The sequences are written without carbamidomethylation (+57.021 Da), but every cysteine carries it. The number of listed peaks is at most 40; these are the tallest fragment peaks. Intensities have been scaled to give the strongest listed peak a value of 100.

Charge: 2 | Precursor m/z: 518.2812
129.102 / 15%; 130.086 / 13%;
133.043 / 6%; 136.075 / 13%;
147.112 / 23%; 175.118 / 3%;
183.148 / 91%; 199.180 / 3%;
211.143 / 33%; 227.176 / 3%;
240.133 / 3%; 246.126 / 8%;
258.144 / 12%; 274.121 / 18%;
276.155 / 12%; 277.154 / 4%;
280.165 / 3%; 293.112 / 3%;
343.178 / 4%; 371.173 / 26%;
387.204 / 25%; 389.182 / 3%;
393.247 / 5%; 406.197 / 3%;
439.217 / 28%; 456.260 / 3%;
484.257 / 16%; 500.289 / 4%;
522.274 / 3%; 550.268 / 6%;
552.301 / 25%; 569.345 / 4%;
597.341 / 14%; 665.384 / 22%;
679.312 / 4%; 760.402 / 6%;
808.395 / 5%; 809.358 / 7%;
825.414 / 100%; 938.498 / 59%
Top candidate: PLCILYEK
How sure: almost certain, 99%
Elemental formula: C48H78N10O13S; Calculated monoisotopic mass: 1034.5471 Da; Precursor error: +0.8 ppm; Explained intensity: 95%; Cleavages seen: 7 of 7; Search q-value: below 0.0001; Protein: Protein-glutamine gamma-glutamyltransferase 2 (TGM2, P21980); Species: Homo sapiens; Neutral mass: 1034.548 Da
Fragment ions:
147.112: y1
276.155: y2
439.217: y3
552.301: y4
665.384: y5
825.414: y6
938.498: y7
211.143: b2
371.173: b3
484.257: b4
597.341: b5
760.402: b6
129.102: y1-H2O
130.086: y1-NH3
258.144: y2-H2O
808.395: y6-NH3
183.148: a2
343.178: a3
456.260: a4
569.345: a5
199.180: int IL-CO
227.176: int IL
246.126: int LC-CO
274.121: int LC
277.154: int LY
293.112: int YE
387.204: int LCI
406.197: int LYE
500.289: int LCIL
550.268: int CILY
133.043: imm(C(cam))
136.075: imm(Y)

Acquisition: The sample is from Homo sapiens. Conditions of this sample: material: colon biopsy tissue; clinical group: severe ulcerative colitis; treatment: none (no infliximab history). The proteins had been digested by trypsin. The measurements used Orbitrap Exploris 480 as the mass spectrometer and HCD for fragmentation.